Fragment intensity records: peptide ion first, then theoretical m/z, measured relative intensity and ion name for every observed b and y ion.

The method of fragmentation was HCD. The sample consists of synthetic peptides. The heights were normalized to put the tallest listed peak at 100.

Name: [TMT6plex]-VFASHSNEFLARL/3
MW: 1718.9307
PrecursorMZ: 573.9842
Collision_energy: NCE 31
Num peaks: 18
132.10 8 y1+
359.24 11 y3+
386.22 46 b5++
429.74 60 b6++
472.32 17 y4+
476.31 8 b2+
486.76 23 b7++
543.79 12 y9++
547.34 22 b3+
551.28 52 b8++
619.39 50 y5+
624.81 20 b9++
634.38 100 b4+
681.36 8 b10++
696.36 7 y12++
748.44 19 y6+
862.48 49 y7+
949.51 78 y8+

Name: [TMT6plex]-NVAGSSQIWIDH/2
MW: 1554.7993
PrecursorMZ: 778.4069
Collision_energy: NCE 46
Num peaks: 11
156.08 100 y1+
271.10 39 y2+
344.21 66 b1+
384.19 4 y3+
443.28 71 b2+
514.32 51 b3+
571.34 47 b4+
658.37 49 b5+
745.40 40 b6+
873.46 55 b7+
986.55 5 b8+

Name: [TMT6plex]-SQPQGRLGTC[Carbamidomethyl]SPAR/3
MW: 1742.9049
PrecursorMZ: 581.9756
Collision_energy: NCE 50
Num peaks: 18
172.11 5 y3++
175.12 87 y1+
246.16 4 y2+
317.20 60 b1+
343.21 19 y3+
430.24 13 y4+
442.25 5 b6++
445.26 100 b2+
527.30 4 b8++
542.31 5 b3+
577.83 4 b9++
590.27 10 y5+
657.84 2 b10++
670.37 8 b4+
691.32 7 y6+
727.39 5 b5+
748.34 21 y7+
861.42 13 y8+

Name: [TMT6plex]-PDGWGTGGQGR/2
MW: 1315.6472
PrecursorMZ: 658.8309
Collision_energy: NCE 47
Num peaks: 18
175.12 92 y1+
232.14 25 y2+
327.22 2 b1+
360.20 9 y3+
417.22 14 y4+
442.25 100 b2+
474.24 22 y5+
499.27 42 b3+
575.29 8 y6+
632.31 16 y7+
685.35 15 b4+
742.37 18 b5+
818.39 6 y8+
843.42 5 b6+
875.41 74 y9+
900.44 4 b7+
957.46 4 b8+
990.44 5 y10+

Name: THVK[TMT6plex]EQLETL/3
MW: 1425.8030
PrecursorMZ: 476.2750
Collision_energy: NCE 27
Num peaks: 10
132.10 31 y1+
233.15 42 y2+
239.11 19 b2+
338.18 7 b3+
348.22 5 b4++
412.75 11 b5++
476.77 82 b6++
533.32 49 b7++
597.84 100 b8++
648.36 46 b9++

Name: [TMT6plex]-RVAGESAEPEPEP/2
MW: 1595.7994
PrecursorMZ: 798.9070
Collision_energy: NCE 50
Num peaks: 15
116.07 100 y1+
245.11 12 y2+
342.17 15 y3+
386.27 42 b1+
415.24 36 b6++
450.76 12 b7++
485.34 6 b2+
515.28 18 b8++
556.38 6 b3+
563.81 12 b9++
613.40 9 b4+
742.44 33 b5+
829.47 24 b6+
900.51 15 b7+
1029.55 18 b8+

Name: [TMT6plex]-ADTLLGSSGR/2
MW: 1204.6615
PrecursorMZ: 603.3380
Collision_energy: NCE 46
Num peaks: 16
175.12 100 y1+
232.14 9 y2+
301.21 47 b1+
319.17 10 y3+
345.20 4 y7++
406.20 4 y4+
416.23 60 b2+
463.23 15 y5+
517.28 62 b3+
576.31 12 y6+
630.37 59 b4+
689.39 5 y7+
743.45 13 b5+
790.44 36 y8+
800.47 8 b6+
905.47 4 y9+

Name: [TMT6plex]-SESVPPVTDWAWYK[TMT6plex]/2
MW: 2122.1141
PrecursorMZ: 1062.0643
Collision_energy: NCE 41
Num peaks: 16
317.20 13 b1+
376.28 30 y1+
446.24 46 b2+
533.28 100 b3+
539.34 30 y2+
632.35 44 b4+
725.42 24 y3+
729.40 4 b5+
746.40 3 y10++
796.46 15 y4+
982.53 12 y5+
1097.56 3 y6+
1141.59 5 b9+
1198.61 4 y7+
1394.73 2 y9+
1491.78 5 y10+

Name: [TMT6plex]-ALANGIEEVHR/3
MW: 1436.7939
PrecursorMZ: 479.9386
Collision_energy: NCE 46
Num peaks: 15
156.59 6 y2++
175.12 61 y1+
206.13 1 y3++
301.21 76 b1+
312.18 20 y2+
411.25 22 y3+
414.29 100 b2+
485.33 83 b3+
540.29 19 y4+
599.37 44 b4+
656.39 46 b5+
669.33 31 y5+
769.48 1 b6+
782.42 2 y6+
839.44 2 y7+

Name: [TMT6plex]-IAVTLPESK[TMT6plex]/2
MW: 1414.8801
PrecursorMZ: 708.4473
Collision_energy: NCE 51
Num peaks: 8
343.25 94 b1+
376.28 11 y1+
414.29 100 b2+
463.31 17 y2+
513.36 37 b3+
592.35 4 y3+
614.41 10 b4+
689.40 12 y4+

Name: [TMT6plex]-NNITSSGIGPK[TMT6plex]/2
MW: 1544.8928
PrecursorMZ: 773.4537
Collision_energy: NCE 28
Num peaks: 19
344.21 23 b1+
376.28 10 y1+
458.26 40 b2+
473.33 43 y2+
530.35 100 y3+
571.34 57 b3+
643.43 13 y4+
672.39 29 b4+
700.46 28 y5+
759.42 23 b5+
787.49 25 y6+
846.45 18 b6+
874.52 30 y7+
903.47 30 b7+
975.57 62 y8+
1016.56 49 b8+
1073.58 33 b9+
1088.65 17 y9+
1202.69 9 y10+

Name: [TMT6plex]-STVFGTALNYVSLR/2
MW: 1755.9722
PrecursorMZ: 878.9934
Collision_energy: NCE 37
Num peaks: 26
175.12 96 y1+
288.20 31 y2+
317.20 63 b1+
375.24 17 y3+
418.25 100 b2+
474.30 13 y4+
517.32 86 b3+
637.37 20 y5+
664.39 42 b4+
721.41 26 b5+
751.41 14 y6+
822.46 39 b6+
864.49 23 y7+
893.49 56 b7+
935.53 23 y8+
1006.58 28 b8+
1036.58 15 y9+
1093.60 61 y10+
1120.62 40 b9+
1240.67 74 y11+
1283.68 14 b10+
1339.74 28 y12+
1382.75 7 b11+
1440.78 26 y13+
1469.78 4 b12+
1582.87 15 b13+